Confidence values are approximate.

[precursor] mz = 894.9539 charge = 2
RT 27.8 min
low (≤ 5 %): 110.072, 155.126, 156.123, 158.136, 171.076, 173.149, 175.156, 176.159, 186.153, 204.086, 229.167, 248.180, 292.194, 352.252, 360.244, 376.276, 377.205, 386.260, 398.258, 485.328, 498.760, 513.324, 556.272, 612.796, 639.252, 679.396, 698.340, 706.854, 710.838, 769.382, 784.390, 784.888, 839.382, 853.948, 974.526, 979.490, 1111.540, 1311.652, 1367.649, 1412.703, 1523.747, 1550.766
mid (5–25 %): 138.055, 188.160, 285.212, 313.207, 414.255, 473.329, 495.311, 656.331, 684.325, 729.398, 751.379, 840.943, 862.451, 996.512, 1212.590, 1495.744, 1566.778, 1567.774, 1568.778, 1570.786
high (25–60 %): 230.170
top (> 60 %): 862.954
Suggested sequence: unknown

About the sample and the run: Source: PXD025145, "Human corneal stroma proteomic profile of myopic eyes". Organism: Homo sapiens. The sample: run type: fraction series; material: corneal stroma tissue (surgical lenticule); clinical group: myopia; tmt channels: low myopia (3 pools) and high myopia (3 pools); fraction: fraction 8. Proteins were subjected to digestion with trypsin. Run on Q Exactive, fragmented with HCD.